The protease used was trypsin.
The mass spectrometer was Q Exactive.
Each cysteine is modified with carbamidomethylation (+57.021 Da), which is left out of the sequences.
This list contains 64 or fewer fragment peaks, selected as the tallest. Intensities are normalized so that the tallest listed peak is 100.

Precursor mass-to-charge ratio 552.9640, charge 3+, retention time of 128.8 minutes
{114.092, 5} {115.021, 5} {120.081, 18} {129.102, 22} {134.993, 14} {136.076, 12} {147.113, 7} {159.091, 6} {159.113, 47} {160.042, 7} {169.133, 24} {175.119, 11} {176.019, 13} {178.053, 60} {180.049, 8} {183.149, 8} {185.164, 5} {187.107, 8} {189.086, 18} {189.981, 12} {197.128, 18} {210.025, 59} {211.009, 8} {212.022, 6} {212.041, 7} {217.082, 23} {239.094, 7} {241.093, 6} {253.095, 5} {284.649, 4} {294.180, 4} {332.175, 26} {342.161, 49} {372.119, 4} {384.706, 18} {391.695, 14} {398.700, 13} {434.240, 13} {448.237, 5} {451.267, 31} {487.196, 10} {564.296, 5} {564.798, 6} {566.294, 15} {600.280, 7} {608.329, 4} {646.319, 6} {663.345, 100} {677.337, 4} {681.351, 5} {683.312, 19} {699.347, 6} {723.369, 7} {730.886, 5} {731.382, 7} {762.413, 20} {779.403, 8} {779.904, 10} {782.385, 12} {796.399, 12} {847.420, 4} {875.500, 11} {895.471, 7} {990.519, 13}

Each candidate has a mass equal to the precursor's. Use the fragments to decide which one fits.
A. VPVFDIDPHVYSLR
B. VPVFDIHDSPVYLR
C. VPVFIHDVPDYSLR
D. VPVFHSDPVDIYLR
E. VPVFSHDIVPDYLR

E, VPVFSHDIVPDYLR. Counting the matched b and y ions gives 5 for A, 6 for B, 5 for C, 10 for D and 17 for E.

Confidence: confident
Assigned peaks: immonium F 120.081, immonium Y 136.076, a2 169.133, y1 175.119, b2 197.128, internal HD 253.095, y5++ 332.175, b7++ 391.695, y3-NH3 434.240, b8++ 448.237, y3 451.267, internal FSHD 487.196, y9++ 564.296, y9++ 13C 564.798, y4 566.294, y5-NH3 646.319, y5 663.345, y11++ 681.351, internal PVFSHD 683.312, y12++ 730.886, y12++ 13C 731.382, y6 762.413, y13++ 779.403, y13++ 13C 779.904, b7 782.385, y7 875.500, b8 895.471, y8 990.519